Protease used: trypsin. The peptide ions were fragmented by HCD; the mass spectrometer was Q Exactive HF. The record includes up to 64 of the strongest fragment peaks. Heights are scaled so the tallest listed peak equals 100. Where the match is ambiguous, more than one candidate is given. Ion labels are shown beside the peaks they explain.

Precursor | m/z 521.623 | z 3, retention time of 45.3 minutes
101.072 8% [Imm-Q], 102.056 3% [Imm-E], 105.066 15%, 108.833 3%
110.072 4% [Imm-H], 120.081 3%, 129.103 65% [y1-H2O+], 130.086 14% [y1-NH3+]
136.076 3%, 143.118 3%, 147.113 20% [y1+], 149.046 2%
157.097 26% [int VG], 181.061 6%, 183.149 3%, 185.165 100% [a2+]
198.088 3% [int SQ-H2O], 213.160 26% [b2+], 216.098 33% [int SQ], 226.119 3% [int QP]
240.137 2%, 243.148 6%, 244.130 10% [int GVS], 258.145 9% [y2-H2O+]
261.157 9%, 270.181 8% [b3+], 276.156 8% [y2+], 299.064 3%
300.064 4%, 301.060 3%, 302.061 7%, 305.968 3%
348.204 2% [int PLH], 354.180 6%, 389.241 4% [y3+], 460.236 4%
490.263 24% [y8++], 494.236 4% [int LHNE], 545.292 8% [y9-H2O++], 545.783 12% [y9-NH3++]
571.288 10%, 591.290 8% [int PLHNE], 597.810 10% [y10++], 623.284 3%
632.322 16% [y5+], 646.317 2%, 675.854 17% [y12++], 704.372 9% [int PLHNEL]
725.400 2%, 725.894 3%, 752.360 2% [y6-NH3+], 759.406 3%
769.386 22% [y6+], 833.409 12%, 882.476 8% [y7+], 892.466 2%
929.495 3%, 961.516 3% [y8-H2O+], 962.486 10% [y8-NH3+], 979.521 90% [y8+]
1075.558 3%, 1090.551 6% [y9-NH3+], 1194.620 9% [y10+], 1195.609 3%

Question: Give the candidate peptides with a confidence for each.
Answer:
  IVGVSQPLHNELEK	high, 99%